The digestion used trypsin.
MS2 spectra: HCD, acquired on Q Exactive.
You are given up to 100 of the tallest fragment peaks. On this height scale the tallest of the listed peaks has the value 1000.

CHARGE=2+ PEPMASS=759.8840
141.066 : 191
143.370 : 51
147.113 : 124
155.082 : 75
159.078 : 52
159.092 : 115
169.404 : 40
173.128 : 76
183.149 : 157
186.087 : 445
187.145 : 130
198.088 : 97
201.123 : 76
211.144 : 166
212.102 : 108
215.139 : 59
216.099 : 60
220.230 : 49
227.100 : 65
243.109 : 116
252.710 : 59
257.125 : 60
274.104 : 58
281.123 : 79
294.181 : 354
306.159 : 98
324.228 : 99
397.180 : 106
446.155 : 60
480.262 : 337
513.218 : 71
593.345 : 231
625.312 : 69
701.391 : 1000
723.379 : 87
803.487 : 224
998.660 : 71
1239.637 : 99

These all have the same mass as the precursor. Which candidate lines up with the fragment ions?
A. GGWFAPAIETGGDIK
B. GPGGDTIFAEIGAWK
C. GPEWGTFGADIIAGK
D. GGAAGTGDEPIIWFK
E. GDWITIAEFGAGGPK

GGAAGTGDEPIIWFK, option D. b and y ions matched to peaks: 1 for A, 3 for B, 2 for C, 7 for D and 1 for E.

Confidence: almost certain, 99%
Fragment ions: y1 at 147.113, W immonium at 159.092, b3 at 186.087, int(GTG-H2O) at 198.088, int(GTG) at 216.099, b4 at 257.125, int(TGD) at 274.104, y2 at 294.181, int(PII) at 324.228, b6-H2O at 397.180, y3 at 480.262, y4 at 593.345, y6 at 803.487